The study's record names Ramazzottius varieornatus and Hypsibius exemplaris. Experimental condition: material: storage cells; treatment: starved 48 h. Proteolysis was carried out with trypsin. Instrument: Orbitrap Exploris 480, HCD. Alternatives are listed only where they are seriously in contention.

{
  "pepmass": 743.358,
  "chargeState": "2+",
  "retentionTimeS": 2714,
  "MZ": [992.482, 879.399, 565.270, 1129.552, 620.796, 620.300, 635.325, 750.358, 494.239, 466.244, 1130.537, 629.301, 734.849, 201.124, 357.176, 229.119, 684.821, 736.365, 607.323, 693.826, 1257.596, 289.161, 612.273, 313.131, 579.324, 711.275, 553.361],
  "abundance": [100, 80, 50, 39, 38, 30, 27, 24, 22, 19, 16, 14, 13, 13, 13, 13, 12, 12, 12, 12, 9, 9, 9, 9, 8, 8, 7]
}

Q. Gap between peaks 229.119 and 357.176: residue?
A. Observed 128.057, residue mass 128.059, matched to glutamine (Q).

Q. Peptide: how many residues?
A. The peptide is 13 residues long.

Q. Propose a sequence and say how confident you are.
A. VEQHLEDQFAGGR
Estimated probability: 0.99
Lower-ranked matches: -

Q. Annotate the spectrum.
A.
mz,ion
201.124,a2
229.119,b2
289.161,y3
357.176,b3
466.244,a4
494.239,b4
565.270,y10++
579.324,a5
607.323,b5
620.300,y11-H2O++
620.796,y11-NH3++
629.301,y11++
635.325,y6
684.821,y12-H2O++
693.826,y12++
734.849,precursor-NH3++
736.365,b6
750.358,y7
879.399,y8
992.482,y9
1129.552,y10
1257.596,y11